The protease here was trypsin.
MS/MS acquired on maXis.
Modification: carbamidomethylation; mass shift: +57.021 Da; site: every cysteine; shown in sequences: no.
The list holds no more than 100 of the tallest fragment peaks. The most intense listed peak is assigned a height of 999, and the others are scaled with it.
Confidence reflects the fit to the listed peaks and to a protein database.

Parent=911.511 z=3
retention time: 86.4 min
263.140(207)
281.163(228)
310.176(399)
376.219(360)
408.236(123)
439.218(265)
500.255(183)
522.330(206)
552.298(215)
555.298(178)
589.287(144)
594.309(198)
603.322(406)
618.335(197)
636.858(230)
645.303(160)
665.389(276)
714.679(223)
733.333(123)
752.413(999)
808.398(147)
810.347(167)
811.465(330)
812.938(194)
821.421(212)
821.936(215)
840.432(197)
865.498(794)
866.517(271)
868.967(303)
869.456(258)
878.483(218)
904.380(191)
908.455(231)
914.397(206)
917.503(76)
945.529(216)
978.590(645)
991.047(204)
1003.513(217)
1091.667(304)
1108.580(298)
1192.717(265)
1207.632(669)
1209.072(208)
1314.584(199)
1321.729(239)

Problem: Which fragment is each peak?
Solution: 263.140 b2, 310.176 y2, 376.219 b3, 439.218 y3, 552.298 y4, 665.389 y5, 752.413 y6, 821.421 b14(2+), 865.498 y7, 868.967 b15-18(2+), 869.456 b15-17(2+), 878.483 y22(3+), 978.590 y8, 991.047 b17(2+), 1091.667 y9, 1108.580 b9, 1192.717 y10, 1207.632 b10

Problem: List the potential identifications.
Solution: VYLVDKEFNVIGYTLLLSLIEYK
Probability correct: 99%
Runners-up: n/a